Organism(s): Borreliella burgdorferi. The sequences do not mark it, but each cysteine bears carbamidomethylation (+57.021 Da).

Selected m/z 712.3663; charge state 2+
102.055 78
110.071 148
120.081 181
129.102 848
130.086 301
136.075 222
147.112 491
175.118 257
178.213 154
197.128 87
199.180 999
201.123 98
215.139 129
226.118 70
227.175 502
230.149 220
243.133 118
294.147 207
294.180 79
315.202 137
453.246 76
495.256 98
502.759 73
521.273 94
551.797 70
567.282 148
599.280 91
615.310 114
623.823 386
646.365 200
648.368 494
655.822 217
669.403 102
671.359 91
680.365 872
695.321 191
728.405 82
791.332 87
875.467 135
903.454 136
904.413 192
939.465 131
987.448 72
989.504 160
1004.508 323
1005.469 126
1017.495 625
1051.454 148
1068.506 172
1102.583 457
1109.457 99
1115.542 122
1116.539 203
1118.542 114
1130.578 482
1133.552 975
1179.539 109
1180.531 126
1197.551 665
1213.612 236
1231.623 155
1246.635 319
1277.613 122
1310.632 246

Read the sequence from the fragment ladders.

The precursor m/z of 712.3663 at charge 2+ translates to a neutral mass of 1422.718 Da.

y ladder as read from the C-terminus, with water plus a proton (19.018) as the base:
y1 147.112: +128.094 = K
y2 294.147: +147.035 = M(+15.99)
y4 521.273: +227.126 = a gap that could be A + R, or L/I + N, or Q + V
y ion 939.465: +418.192 = a stretch of undetermined residues
y ion 1068.506: +129.041 = E
y ion 1197.551: +129.045 = E
y ion 1310.632: +113.081 = L/I
Spacing between the final y ion and MH+: 113.09 = L/I

Start at 1.007 (a proton) and follow the b series from the N-terminus:
b2 227.175: +226.168 = a gap consistent with L/I + L/I
b ion 903.454: +676.279 = a stretch of undetermined residues
b ion 1017.495: +114.041 = N
b ion 1130.578: +113.083 = L/I
b ion 1277.613: +147.035 = M(+15.99)
From the end of the b ladder to the whole peptide (MH+, less water): 128.10 = K

These singly charged ions give only part of the sequence: LLEE[418.192]NLM[Oxidation]K. I and L are not distinguished.

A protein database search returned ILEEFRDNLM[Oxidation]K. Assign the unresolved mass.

418.192: FRD, 418.196 by calculation
Total: 1422.718 Da calculated, 1422.718 Da from the precursor.

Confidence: firm
What each peak is: a2 = 199.180, y9-CH4SO = 1133.552, precursor-CH4SO++ = 680.365, y1-H2O = 129.102, y9 = 1197.551, b8 = 1017.495, b2 = 227.175, y1 = 147.112, b9 = 1130.578, a9 = 1102.583, y10-CH4SO++ = 623.823, y8-CH4SO = 1004.508, y10-CH4SO = 1246.635, y1-NH3 = 130.086, y10 = 1310.632, b10-CH4SO = 1213.612, y2-CH4SO = 230.149, y10++ = 655.822, y2 = 294.147, immonium F = 120.081, y8 = 1068.506, a8 = 989.504, y9-CH4SO++ = 567.282, b7 = 903.454, a7 = 875.467, y7 = 939.465, y9-NH3 = 1180.531, b10 = 1277.613, y9-H2O = 1179.539, y4 = 521.273, y9++ = 599.280, y6-CH4SO = 728.405, immonium E = 102.055